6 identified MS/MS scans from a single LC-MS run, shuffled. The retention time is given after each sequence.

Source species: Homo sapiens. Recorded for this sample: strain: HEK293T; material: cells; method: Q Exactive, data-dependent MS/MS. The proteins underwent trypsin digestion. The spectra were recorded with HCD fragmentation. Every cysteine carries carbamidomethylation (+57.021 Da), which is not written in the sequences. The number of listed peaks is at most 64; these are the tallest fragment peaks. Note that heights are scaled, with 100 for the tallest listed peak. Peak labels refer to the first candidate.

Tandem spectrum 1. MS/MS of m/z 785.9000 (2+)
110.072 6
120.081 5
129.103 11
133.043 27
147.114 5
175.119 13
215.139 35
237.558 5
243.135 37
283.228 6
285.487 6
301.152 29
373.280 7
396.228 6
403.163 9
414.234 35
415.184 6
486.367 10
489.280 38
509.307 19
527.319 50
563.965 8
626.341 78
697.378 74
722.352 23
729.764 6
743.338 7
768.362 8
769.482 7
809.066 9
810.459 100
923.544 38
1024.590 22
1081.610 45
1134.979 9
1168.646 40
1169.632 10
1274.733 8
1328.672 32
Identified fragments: immonium H 110.072 | immonium C(cam) 133.043 | y1 175.119 | a2 215.139 | b2 243.135 | b3 403.163 | y4 489.280 | y5 626.341 | y6 697.378 | b7-H2O 743.338 | y7 810.459 | y8 923.544 | y9 1024.590 | y10 1081.610 | y11 1168.646 | y12 1328.672
Peptide matches:
  LECSGTILAHSNLR: probable, 90%
Recorded at 99.4 min

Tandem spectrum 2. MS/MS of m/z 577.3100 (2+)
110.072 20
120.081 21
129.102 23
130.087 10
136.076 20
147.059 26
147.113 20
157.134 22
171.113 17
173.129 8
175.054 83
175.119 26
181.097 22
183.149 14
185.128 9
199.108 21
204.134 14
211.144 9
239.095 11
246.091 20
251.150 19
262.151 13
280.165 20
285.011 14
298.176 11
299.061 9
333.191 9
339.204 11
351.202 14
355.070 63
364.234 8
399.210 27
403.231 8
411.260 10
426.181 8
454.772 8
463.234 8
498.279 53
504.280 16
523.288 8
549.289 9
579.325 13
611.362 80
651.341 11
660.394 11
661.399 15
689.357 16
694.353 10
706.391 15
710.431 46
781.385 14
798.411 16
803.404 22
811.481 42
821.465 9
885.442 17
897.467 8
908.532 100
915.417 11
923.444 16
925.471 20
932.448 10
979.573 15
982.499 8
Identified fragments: immonium H 110.072 | a1 147.059 | internal PT-CO 171.113 | b1 175.054 | y1 175.119 | internal PT-H2O 181.097 | internal PT 199.108 | b2 246.091 | y2 262.151 | internal PTV-H2O 280.165 | internal PTV 298.176 | y3 399.210 | internal PTVL 411.260 | b4-H2O 426.181 | y8++ 454.772 | y4 498.279 | y5 611.362 | y6 710.431 | y7 811.481 | y8 908.532 | y9 979.573
Peptide matches:
  [+43.0058]-MAPTVLVHSR: confident, 99%
Likely co-fragmented peptide: NGPSFQTAFGK (2+, m/z 577.28): y1 147.113 | y2 204.134 | y3 351.202 | y5 523.288 | y7 798.411 | y8 885.442 | y9 982.499
Recorded at 114.9 min

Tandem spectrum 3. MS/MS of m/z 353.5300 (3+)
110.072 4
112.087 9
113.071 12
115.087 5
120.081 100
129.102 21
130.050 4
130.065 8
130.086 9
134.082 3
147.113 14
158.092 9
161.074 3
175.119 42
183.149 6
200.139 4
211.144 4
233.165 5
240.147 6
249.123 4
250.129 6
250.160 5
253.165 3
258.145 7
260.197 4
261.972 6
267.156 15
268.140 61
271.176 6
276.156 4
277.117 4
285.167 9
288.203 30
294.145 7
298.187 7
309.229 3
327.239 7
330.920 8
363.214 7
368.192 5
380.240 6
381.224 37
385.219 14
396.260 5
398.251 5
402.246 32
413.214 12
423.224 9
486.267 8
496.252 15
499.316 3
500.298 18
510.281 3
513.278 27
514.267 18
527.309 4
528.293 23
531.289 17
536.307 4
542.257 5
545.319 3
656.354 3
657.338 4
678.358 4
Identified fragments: immonium R-NH3 112.087 | immonium F 120.081 | y1-NH3 158.092 | y1 175.119 | a2 240.147 | internal FE-CO 249.123 | b2-H2O 250.129 | b2 268.140 | y2-NH3 271.176 | internal FE 277.117 | y2 288.203 | b3-H2O 363.214 | b3 381.224 | y3-NH3 385.219 | y3 402.246 | a4 500.298 | b4-H2O 510.281 | y4-H2O 513.278 | y4-NH3 514.267 | b4 528.293 | y4 531.289 | b5 657.338 | y5 678.358
Peptide matches:
  [-17.0265]-QRLFENLR: confident, 99%
Recorded at 92.6 min

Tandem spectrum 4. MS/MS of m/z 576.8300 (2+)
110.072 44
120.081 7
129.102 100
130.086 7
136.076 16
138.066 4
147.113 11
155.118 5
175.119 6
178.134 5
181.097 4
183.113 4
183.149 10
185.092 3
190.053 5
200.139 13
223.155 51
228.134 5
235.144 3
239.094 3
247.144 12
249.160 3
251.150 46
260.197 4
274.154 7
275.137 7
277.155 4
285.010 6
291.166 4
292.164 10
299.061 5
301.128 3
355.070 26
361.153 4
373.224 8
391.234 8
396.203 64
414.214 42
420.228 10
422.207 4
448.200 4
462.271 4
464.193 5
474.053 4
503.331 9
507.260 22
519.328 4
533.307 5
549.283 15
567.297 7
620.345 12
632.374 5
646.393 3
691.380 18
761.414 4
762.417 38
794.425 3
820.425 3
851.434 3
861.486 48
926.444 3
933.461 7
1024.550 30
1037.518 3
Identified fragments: y1-H2O 129.102 | y1-NH3 130.086 | immonium Y 136.076 | y1 147.113 | y2 260.197 | b2-H2O 274.154 | b2-NH3 275.137 | b2 292.164 | internal ISC 361.153 | b3-H2O 373.224 | b3 391.234 | y3 420.228 | b4 462.271 | y4 507.260 | b5 533.307 | y5 620.345 | b6 646.393 | y6 691.380 | y7 762.417 | y8 861.486 | y9 1024.550
Peptide matches:
  KYVAAISCLK: probable, 90%
Recorded at 82.7 min

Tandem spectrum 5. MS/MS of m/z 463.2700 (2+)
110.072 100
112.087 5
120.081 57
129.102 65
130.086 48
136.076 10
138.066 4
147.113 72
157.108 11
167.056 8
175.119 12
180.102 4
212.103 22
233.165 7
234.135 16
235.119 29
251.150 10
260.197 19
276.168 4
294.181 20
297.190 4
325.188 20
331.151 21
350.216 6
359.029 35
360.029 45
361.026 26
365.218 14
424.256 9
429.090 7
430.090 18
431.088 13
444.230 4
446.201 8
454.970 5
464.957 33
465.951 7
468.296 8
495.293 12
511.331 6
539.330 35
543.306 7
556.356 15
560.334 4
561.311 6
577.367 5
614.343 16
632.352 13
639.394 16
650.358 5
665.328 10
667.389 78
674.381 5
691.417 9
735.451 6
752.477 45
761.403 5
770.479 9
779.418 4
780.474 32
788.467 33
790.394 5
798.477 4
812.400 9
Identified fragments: immonium H 110.072 | immonium F 120.081 | y1-H2O 129.102 | y1-NH3 130.086 | y1 147.113 | b2 235.119 | y2 294.181 | internal PNI 325.188 | b3-H2O 331.151 | y3 365.218 | internal PNIV 424.256 | internal PNIVA 495.293 | b5-H2O 543.306 | b5 561.311 | y5 577.367 | b6-H2O 614.343 | b6 632.352 | y6-NH3 674.381 | y6 691.417 | b7-H2O 761.403 | b7 779.418 | y7 788.467
Peptide matches:
  HPNIVAFK: probable, 90%
Recorded at 72.5 min

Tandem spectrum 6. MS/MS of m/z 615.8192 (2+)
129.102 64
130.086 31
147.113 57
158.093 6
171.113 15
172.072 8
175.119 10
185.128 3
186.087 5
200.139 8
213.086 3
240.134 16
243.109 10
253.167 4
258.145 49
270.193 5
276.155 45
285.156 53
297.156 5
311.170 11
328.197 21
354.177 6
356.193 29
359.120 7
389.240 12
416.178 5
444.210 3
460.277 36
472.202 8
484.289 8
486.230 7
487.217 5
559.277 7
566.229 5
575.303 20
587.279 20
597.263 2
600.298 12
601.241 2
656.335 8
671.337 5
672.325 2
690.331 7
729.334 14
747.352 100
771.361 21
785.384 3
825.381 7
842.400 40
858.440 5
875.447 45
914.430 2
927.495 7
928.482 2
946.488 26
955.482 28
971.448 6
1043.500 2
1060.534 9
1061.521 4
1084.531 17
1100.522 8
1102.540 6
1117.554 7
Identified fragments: y1-H2O 129.102 | y1-NH3 130.086 | y1 147.113 | internal NA-CO 158.093 | b2 171.113 | internal GN 172.072 | internal AL 185.128 | internal NA 186.087 | internal AK 200.139 | internal GNA 243.109 | y2-H2O 258.145 | y2 276.155 | b3 285.156 | a4 328.197 | b4 356.193 | internal GDDA 359.120 | y3 389.240 | internal KGDD 416.178 | y4 460.277 | b5 484.289 | y11++ 559.277 | y5 575.303 | b7 656.335 | y6-H2O 672.325 | y6 690.331 | y7-H2O 729.334 | y7 747.352 | b8 771.361 | b9-NH3 825.381 | b9 842.400 | y8 875.447 | a10 927.495 | y9-H2O 928.482 | y9 946.488 | b10 955.482 | y10-NH3 1043.500 | y10 1060.534 | b11 1084.531 | y11-NH3 1100.522 | y11 1117.554
Peptide matches:
  IGNAKGDDALEK: confident, 99%
Recorded at 37.6 min